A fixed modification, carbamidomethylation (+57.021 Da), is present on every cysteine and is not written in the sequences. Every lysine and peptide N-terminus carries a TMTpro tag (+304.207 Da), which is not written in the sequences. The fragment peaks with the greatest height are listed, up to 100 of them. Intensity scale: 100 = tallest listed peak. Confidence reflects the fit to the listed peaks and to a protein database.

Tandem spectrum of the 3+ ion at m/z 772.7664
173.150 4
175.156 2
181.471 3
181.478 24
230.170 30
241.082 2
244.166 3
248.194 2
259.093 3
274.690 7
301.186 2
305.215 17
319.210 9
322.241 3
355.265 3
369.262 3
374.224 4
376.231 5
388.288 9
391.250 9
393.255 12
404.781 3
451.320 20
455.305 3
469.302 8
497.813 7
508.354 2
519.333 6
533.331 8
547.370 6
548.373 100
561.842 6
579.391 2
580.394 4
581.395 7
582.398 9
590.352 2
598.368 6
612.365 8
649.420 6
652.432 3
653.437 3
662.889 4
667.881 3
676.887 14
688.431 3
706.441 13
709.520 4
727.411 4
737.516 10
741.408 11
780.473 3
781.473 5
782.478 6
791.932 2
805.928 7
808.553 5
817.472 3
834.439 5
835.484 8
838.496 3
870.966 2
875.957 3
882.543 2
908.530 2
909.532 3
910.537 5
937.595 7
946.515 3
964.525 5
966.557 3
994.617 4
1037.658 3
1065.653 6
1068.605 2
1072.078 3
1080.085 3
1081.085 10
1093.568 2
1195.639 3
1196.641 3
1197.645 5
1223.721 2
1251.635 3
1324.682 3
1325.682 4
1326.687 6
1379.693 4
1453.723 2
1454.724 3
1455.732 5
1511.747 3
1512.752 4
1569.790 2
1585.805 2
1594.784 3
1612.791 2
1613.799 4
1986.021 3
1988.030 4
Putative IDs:
* KAEGAGTEEEGTPK, probability 99%
Mods: only the fixed ones
Chemical formula: C81[13C]21H169N19[15N]6O34
Theoretical neutral mass: 2315.2790 Da
Explained intensity: 52%
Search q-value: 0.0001
Taxon: Mus musculus
Measured neutral mass: 2315.277 Da
Interpreted peaks: 548.373: y2 | 451.320: y1 | 305.215: intact tag | 676.887: b8++ | 706.441: y4 | 741.408: b9++ | 737.516: b1 | 835.484: y5 | 533.331: b5++ | 469.302: b3++ | 612.365: b7++ | 274.690: y2++ | 805.928: b10++ | 937.595: b3 | 497.813: b4++ | 1065.653: b5 | 649.420: y3 | 561.842: b6++ | 808.553: b2 | 964.525: y6 | 834.439: b11++ | 709.520: a1 | 994.617: b4 | 1379.693: y11 | 688.431: y4-H2O | 369.262: b1++ | 1037.658: a5 | 817.472: y5-H2O | 667.881: b8-H2O++ | 1251.635: y9 | 259.093: int(EE) | 875.957: b12-H2O++ | 946.515: y6-H2O | 404.781: b2++ | 1093.568: y7 | 1223.721: b7 | 241.082: int(EE-H2O)

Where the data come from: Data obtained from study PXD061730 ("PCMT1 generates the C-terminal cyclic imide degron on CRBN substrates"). Organisms in this study: Homo sapiens and Mus musculus. The study tests whether the enzyme PCMT1 forms the C-terminal cyclic imide degron recognised by cereblon (CRBN), and how PCMT1 and CRBN regulate substrates such as GLUL and PPA1. The deposited runs are high-pH fractions of one TMT-multiplexed proteome of hippocampus from wild-type and Crbn knockout mice, with 4 mice per genotype. Conditions of this sample: run type: fraction series; material: hippocampus; tmt channels: wild type and Crbn knockout mice (4 each); fraction: 14. Protein cleavage by trypsin. Mass spectrometer Orbitrap Eclipse, fragmentation HCD.